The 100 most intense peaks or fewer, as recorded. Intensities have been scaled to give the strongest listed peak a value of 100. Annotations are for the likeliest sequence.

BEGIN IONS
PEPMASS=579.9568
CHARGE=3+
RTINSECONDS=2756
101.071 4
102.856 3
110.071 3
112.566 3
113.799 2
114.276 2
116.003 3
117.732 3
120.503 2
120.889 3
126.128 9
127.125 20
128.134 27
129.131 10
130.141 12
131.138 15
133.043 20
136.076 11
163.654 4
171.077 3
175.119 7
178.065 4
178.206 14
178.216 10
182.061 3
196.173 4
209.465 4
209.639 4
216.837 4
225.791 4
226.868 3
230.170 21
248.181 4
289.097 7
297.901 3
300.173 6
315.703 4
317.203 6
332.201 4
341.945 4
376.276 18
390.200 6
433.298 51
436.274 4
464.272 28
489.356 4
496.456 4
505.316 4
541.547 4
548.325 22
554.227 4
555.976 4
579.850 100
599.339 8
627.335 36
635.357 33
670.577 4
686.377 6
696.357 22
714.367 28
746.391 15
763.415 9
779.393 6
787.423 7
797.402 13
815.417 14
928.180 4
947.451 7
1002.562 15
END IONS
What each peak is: 376.28 y1; 433.30 y2; 548.33 y3; 635.36 y4; 763.42 y5; 317.20 b1; 464.27 b2; 627.34 b3; 714.37 b4; 815.42 b5; 746.39 y5-NH3; 696.36 b4-H2O; 797.40 b5-H2O; 436.27 a2; 599.34 a3; 686.38 a4; 787.42 a5; 289.10 int C[+57.0215]Q; 101.07 imm(Q); 133.04 imm(C(cam)); 136.08 imm(Y); 230.17 cleaved tag; 126.13 reporter ion; 127.13 reporter ion; 128.13 reporter ion; 129.13 reporter ion; 130.14 reporter ion; 131.14 reporter ion
Proposed sequence: [+229.1629]-SFYSTC[+57.0215]QSDGK[+229.1629] 0.99
Molecular formula: C69[13C]8H118N16[15N]2O25S
Share of listed intensity explained: 63%
Protein: Complement C1s (C1S, A0ABI7YR20)
Residues: 342-352
Organism: Felis catus
Residues the ladder does not order: none

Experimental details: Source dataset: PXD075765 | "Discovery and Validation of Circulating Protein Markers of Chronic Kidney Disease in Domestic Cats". The sample originates from Felis catus. For digestion, trypsin was used. Run on Orbitrap Fusion Lumos.